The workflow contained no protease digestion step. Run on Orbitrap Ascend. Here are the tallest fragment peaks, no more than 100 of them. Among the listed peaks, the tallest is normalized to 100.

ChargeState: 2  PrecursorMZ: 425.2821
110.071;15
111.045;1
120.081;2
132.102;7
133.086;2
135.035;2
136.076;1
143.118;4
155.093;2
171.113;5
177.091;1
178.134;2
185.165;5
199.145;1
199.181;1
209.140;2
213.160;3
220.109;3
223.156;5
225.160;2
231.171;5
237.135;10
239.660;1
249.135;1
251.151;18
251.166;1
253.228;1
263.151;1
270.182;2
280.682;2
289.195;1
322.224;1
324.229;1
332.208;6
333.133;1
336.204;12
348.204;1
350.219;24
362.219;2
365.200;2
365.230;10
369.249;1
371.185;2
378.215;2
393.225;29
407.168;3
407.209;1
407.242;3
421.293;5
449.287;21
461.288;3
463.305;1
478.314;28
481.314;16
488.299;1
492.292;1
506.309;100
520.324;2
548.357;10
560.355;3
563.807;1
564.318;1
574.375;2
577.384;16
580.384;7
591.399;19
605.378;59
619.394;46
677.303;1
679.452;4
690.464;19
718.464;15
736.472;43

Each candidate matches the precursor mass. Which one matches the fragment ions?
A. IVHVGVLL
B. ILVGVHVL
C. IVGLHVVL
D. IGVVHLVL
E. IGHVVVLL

Option D. Count of matched b and y ions: 8 for A, 5 for B, 9 for C, 12 for D and 8 for E.

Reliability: 0.99
Identified fragments:
H immonium: 110.07
y1: 132.10
a2: 143.12
b2: 171.11
VV internal: 199.15
VH-28 internal: 209.14
y2-18: 213.16
HL-28 internal: 223.16
y2: 231.17
VH internal: 237.14
HL internal: 251.15
b3: 270.18
VVH internal: 336.20
VHL internal: 350.22
b4: 369.25
GVVH internal: 393.23
VVHL internal: 449.29
y4-18: 463.31
a5: 478.31
y4: 481.31
b5-18: 488.30
b5: 506.31
y5: 580.38
a6: 591.40
b6: 619.39
y6: 679.45
a7: 690.46
b7: 718.46
y7: 736.47